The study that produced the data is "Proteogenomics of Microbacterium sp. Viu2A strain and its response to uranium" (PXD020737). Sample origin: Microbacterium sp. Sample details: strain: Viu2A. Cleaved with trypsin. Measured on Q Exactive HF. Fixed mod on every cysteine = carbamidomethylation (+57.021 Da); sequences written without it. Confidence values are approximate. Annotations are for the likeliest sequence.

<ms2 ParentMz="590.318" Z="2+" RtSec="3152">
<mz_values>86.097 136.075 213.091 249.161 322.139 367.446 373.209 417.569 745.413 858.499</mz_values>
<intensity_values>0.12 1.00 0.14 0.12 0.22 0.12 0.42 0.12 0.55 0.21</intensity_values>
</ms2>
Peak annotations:
- imm. L/I, 86.097
- imm. Y, 136.075
- b3, 322.139
- y3, 373.209
- y7, 745.413
- y8, 858.499
Possible peptides:
* TGYITGITPEK	90%
Mods: none; Elemental formula: C53H86N12O18; Theoretical neutral mass: 1178.6183 Da; Matched intensity: 84%; Bond coverage: 3 of 10; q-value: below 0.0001; Stretches of unproven order: T1-Y3, T5-T8, P9-K11